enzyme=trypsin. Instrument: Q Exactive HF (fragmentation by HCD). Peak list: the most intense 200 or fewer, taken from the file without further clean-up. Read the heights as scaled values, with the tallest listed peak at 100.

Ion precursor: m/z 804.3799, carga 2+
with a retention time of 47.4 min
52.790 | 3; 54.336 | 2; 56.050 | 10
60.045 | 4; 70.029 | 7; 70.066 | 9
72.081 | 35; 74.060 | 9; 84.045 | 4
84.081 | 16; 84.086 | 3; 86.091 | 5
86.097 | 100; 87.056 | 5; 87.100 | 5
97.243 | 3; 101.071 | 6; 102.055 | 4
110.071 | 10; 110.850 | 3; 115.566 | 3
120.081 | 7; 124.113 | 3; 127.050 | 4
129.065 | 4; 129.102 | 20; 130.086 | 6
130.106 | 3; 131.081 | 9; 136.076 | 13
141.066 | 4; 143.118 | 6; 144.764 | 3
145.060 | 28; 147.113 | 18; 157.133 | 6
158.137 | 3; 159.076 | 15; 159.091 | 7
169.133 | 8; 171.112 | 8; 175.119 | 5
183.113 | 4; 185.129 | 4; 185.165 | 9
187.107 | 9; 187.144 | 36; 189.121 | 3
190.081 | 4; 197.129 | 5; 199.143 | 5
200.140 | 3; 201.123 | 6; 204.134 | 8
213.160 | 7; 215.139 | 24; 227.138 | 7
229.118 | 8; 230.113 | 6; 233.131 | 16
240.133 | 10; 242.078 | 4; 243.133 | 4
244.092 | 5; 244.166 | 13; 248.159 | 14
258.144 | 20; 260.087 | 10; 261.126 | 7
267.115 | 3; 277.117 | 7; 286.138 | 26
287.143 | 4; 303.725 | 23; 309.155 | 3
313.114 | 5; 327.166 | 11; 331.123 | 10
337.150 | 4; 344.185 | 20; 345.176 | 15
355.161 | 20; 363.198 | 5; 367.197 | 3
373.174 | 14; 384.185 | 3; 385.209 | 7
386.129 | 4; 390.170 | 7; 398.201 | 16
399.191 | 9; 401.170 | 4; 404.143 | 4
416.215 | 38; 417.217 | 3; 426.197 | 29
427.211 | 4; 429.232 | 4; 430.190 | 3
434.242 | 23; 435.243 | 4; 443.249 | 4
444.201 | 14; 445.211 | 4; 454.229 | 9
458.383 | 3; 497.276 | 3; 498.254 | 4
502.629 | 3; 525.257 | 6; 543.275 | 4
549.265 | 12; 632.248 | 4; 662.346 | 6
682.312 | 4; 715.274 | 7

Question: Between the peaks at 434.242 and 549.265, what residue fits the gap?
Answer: The distance between the peaks is 115.023, which fits the residue mass of aspartate (D), 115.027.

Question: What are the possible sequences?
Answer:
#1 ASN[+0.9840]GIVSGSGDIDWTK - 0.98

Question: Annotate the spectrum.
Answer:
86.10 immonium L/I
72.08 immonium V
426.20 b5-H2O
286.14 int. N[+0.9840]GI
434.24 y3
129.10 y1-H2O
147.11 y1
84.08 immonium K-NH3
159.08 b2
248.16 y2
549.27 y4
260.09 int. SN[+0.9840]G
331.12 b4
74.06 immonium T
131.08 a2
159.09 immonium W
385.21 int. N[+0.9840]GIV
130.09 y1-NH3
662.35 y5
313.11 b4-H2O
87.10 immonium L/I isotope
60.05 immonium S
435.24 y3 isotope
287.14 int. N[+0.9840]GI isotope
543.28 b6
141.07 b2-H2O
242.08 int. SN[+0.9840]G-H2O
130.11 y1-H2O isotope

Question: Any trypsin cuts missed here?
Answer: None.

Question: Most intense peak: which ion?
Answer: What appears at m/z 86.097 is immonium L/I, namely the immonium ion of leucine or isoleucine.

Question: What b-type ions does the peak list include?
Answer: b2, b4 and b6.

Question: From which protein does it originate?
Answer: Dihydrolipoamide dehydrogenase (E3) component of pyruvate/2-oxoglutarate dehydrogenase complex or glutathione oxidoreductase (Lpd) (R53137_KAKDMLNK_00851, A0ABN9YWU9), residues 66 to 81; number of other genes with the same peptide: 1.